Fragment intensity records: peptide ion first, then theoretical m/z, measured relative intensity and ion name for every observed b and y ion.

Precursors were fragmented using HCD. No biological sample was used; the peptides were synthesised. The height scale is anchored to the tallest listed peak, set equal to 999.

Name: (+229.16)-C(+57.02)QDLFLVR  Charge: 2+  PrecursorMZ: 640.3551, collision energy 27
175.119|599 y1
274.187|30 y2
387.271|20 y3
390.201|110 b1
518.259|40 b2
534.340|30 y4
633.286|999 b3
647.424|959 y5
746.370|130 b4
762.451|20 y6
890.509|70 y7
893.439|200 b5
1006.523|180 b6
1105.591|170 b7

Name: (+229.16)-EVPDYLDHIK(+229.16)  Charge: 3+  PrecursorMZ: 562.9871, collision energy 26
313.713|809 y3++
359.213|40 b1
371.226|380 y4++
376.276|929 y1
427.768|110 y5++
458.281|160 b2
489.360|729 y2
509.300|999 y6++
599.801|939 b8++
615.340|110 y8++
626.419|240 y3
656.343|360 b9++
664.874|60 y9++
670.361|879 b4
741.446|280 y4
833.424|390 b5
854.530|30 y5
946.508|190 b6
1061.535|679 b7

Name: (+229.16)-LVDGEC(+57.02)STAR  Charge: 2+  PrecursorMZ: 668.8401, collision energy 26
175.119|250 y1
246.156|30 y2
343.254|270 b1
442.323|190 b2
557.350|929 b3
594.266|200 y5
743.414|200 b5
780.331|999 y7
895.357|180 y8
903.444|90 b6
990.476|50 b7
994.426|330 y9
1091.524|70 b8
1162.561|140 b9

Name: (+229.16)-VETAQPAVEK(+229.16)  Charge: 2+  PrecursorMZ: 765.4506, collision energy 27
329.239|669 b1
376.276|699 y1
386.742|20 y5++
458.281|619 b2
505.318|430 y2
559.329|260 b3
601.335|10 y9++
604.387|150 y3
630.366|460 b4
675.424|70 y4
758.425|949 b5
772.477|999 y5
855.477|20 b6
900.535|120 y6
926.514|60 b7
971.572|100 y7
1025.583|90 b8
1072.620|120 y8
1154.625|80 b9
1201.663|110 y9

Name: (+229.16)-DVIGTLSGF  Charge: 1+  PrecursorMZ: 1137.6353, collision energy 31
166.086|20 y1
310.140|40 y3
345.197|549 b1
423.224|20 y4
444.266|979 b2
557.350|949 b3
614.371|519 b4
694.377|30 y7
715.419|999 b5
828.503|689 b6
915.535|529 b7
972.556|230 b8

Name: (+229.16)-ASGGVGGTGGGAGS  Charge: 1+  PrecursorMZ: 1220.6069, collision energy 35
301.207|529 b1
388.239|400 b2
445.261|240 b3
502.282|999 b4
601.351|669 b5
620.263|70 y9
658.372|410 b6
715.394|500 b7
816.441|270 b8
873.463|180 b9
930.484|220 b10
987.506|250 b11
1058.543|130 b12
1115.564|110 b13

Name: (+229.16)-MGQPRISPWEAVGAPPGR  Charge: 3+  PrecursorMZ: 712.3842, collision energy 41
175.119|635 y1
232.140|83 y2
329.193|198 y3
361.211|187 b1
400.226|354 b5++
418.232|166 b2
426.246|770 y4
456.768|42 b6++
497.283|114 y5
500.284|135 b7++
546.291|926 b3
554.305|572 y6
641.850|219 b9++
653.373|260 y7
706.371|999 b10++
724.410|552 y8
741.890|791 b11++
791.424|250 b12++
795.431|94 y15++
819.935|801 b13++
853.453|229 y9
855.453|198 b14++
887.971|114 y17++
1039.532|94 y10
1136.585|302 y11
1223.617|156 y12
1336.701|73 y13

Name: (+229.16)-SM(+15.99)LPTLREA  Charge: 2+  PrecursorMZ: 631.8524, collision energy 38
219.098|67 y2
317.202|733 b1
343.695|27 y6++
375.199|200 y3
400.237|573 y7++
464.238|440 b2
488.283|280 y4
522.807|320 b7++
577.322|719 b3
587.329|133 b8++
589.330|120 y5
686.383|999 y6
775.422|293 b5
799.467|306 y7
888.506|80 b6
946.503|40 y8